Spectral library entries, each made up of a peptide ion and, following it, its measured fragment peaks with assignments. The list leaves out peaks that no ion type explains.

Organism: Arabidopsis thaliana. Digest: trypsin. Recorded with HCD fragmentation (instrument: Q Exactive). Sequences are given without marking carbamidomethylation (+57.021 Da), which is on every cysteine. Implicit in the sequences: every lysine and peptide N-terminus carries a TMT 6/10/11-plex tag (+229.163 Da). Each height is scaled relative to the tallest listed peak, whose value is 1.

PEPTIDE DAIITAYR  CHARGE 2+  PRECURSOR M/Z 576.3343
[
(529.318 1.00) b3
(175.119 0.96) y1
(807.472 0.83) y7
(642.403 0.65) b4
(230.170 0.64) whole tag
(743.451 0.59) b5
(814.487 0.51) b6
(136.075 0.50) Imm-Y
(416.233 0.49) b2
(345.196 0.44) b1
(321.155 0.39) y2-17
(725.440 0.36) b5-18
(796.477 0.29) b6-18
(736.435 0.21) y6
(623.352 0.20) y5
(158.092 0.18) y1-17
(501.322 0.16) a3
(392.192 0.15) y3-17
(510.265 0.14) y4
(567.329 0.14) prec-18^2+
(388.238 0.13) a2
(207.112 0.10) AY-28 internal
(338.180 0.09) y2
(409.217 0.07) y3
(786.486 0.07) a6
(606.326 0.07) y5-17
(493.236 0.07) y4-17
(614.406 0.06) a4
(235.105 0.05) AY internal
(197.127 0.04) IT-18 internal
(215.138 0.03) IT internal
(157.132 0.03) AI-28 internal
(157.107 0.03) y1-18
(185.127 0.03) AI internal
]
Probability correct: 0.99

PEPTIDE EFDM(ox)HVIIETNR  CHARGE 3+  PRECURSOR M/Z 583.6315
[
(745.420 1.00) y6
(621.307 0.67) b3
(110.071 0.57) Imm-H
(632.334 0.43) y5
(768.341 0.40) b4
(704.346 0.38) b4-64
(844.486 0.35) y7
(230.170 0.21) whole tag
(453.203 0.19) b5^2+
(519.251 0.17) y4
(175.119 0.14) y1
(390.207 0.13) y3
(120.081 0.08) Imm-F
(841.402 0.07) b5-64
(502.738 0.07) b6^2+
(905.397 0.06) b5
(562.296 0.06) prec-64^3+
(728.397 0.05) y6-17
(272.132 0.05) y2-17
(359.210 0.05) b1
(506.280 0.04) b2
(373.180 0.04) y3-17
(593.312 0.04) a3
(158.091 0.03) y1-17
(478.281 0.03) a2
]
Probability correct: 0.99

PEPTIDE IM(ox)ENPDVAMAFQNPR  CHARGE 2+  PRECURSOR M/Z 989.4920
[
(957.488 1.00) prec-64^2+
(230.170 0.41) whole tag
(315.258 0.22) a1
(1245.607 0.20) y11
(343.252 0.15) b1
(1033.517 0.13) y9
(881.454 0.11) b6-64
(175.118 0.10) y1
(255.143 0.08) y2-17
(1359.651 0.07) y12
(555.329 0.07) b3-64
(733.372 0.06) b4
(934.453 0.06) y8
(980.491 0.06) prec-18^2+
(272.169 0.05) y2
(732.373 0.05) y6
(1488.669 0.04) y13
(426.288 0.04) b2-64
(619.326 0.03) b3
(120.079 0.03) Imm-F
(863.423 0.03) y7
(1044.503 0.03) b7
(945.466 0.03) b6
(1051.553 0.03) b8-64
(1148.567 0.02) y10
(369.188 0.02) y3-17
]
Probability correct: 0.99

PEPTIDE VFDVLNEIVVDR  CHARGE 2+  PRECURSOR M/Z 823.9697
[
(230.170 1.00) whole tag
(175.119 0.94) y1
(591.333 0.78) b3
(1056.603 0.63) y9
(1318.702 0.59) y11
(1046.568 0.52) b7
(329.238 0.51) b1
(803.485 0.38) b5
(301.242 0.35) a1
(690.404 0.34) b4
(1171.619 0.25) y10
(957.541 0.23) y8
(1159.661 0.22) b8
(601.367 0.19) y5
(1472.807 0.16) b11
(844.451 0.13) y7
(488.285 0.10) y4
(476.307 0.10) b2
(342.202 0.09) EIV internal
(1258.729 0.09) b9
(273.119 0.08) y2-17
(1241.685 0.08) b9-17
(120.080 0.07) Imm-F
(372.188 0.07) y3-17
(389.213 0.06) y3
(1018.579 0.05) a7
(290.146 0.05) y2
(448.314 0.05) a2
]
Probability correct: 0.99

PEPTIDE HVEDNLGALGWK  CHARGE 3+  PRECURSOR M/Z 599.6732
[
(619.376 1.00) y3
(412.708 0.64) b5^2+
(376.275 0.49) y1
(497.761 0.47) b7^2+
(824.409 0.45) b5
(562.356 0.36) y2
(732.460 0.24) y4
(1065.550 0.23) b8
(469.250 0.20) b6^2+
(710.366 0.19) b4
(489.251 0.19) b7-17^2+
(230.170 0.18) whole tag
(994.513 0.18) b7
(860.523 0.17) y6
(367.228 0.14) b1
(466.297 0.12) b2
(355.686 0.12) b4^2+
(404.195 0.09) b5-17^2+
(159.091 0.08) Imm-W
(595.338 0.08) b3
(806.393 0.07) b5-18
(273.168 0.07) y2-17^2+
(403.703 0.07) b5-18^2+
(937.489 0.07) b6
(298.173 0.06) b3^2+
(803.501 0.06) y5
(488.757 0.05) b7-18^2+
(533.280 0.05) b8^2+
(460.247 0.05) b6-18^2+
(1037.558 0.04) a8
(909.493 0.04) a6
(171.112 0.03) LG internal
(242.149 0.03) LGA internal
(796.411 0.03) a5
(110.070 0.03) Imm-H
(1235.657 0.03) b10
(1048.522 0.03) b8-17
(438.298 0.02) a2
(977.485 0.02) b7-17
(339.234 0.02) a1
(524.765 0.02) b8-17^2+
(233.651 0.02) b2^2+
(343.164 0.02) DNL internal
(228.132 0.01) NL internal
]
Probability correct: 0.99